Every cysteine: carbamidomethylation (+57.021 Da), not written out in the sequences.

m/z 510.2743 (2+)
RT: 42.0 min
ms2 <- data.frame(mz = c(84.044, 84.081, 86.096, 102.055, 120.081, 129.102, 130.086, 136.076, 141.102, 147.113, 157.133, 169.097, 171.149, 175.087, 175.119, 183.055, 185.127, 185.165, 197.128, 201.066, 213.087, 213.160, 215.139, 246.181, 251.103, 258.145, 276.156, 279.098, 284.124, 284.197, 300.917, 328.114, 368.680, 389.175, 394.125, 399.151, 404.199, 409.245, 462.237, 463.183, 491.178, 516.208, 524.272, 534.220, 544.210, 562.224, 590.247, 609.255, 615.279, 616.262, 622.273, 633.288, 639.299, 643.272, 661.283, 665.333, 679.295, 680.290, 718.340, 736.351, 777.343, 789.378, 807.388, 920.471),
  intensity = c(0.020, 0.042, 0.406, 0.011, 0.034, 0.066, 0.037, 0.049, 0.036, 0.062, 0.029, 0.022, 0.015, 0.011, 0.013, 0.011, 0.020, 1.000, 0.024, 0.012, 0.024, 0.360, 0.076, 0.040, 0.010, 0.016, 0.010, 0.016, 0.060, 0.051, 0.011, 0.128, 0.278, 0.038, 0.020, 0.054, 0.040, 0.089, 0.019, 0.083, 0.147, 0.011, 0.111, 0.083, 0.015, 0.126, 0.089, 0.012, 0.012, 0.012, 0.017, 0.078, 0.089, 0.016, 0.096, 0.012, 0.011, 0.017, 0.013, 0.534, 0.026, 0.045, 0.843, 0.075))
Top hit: VIAPDDYVK
Estimated confidence: 99%
Modifications: none; Molecular formula: C47H74N10O15; Matched intensity: 84%; Bonds covered: 8 of 8; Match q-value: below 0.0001; Source protein: peptidylprolyl isomerase (KIW84_046351, A0A9D4XLM0); Residues: 122-130
Peaks accounted for: 185.17: a2, 807.39: y7, 736.35: y6, 86.10: Imm-L/I, 213.16: b2, 368.68: y6^2, 491.18: internal PDDY, 328.11: internal PDD, 524.27: y4, 409.25: y3, 590.25: internal PDDYV, 639.30: y5, 920.47: y8, 129.10: y1-H2O, 147.11: y1, 284.12: internal APD, 399.15: internal APDD, 284.20: b3, 136.08: Imm-Y, 789.38: y7-H2O, 84.08: Imm-K-NH3, 246.18: y2, 404.20: y7^2, 130.09: y1-NH3, 141.10: internal AP-CO, 157.13: internal IA-CO, 213.09: internal PD, 169.10: internal AP, 185.13: internal IA, 394.13: internal DDY, 622.27: y5-NH3, 279.10: internal DY, 718.34: y6-H2O, 251.10: internal DY-CO

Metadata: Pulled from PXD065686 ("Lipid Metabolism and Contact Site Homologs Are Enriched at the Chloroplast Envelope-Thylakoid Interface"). Source species: Lathyrus oleraceus. The sample: material: chloroplast membrane fraction; extract: sucrose gradient membrane fraction, in-gel tryptic digest. For digestion, trypsin was used. The instrument in this experiment was Orbitrap Eclipse.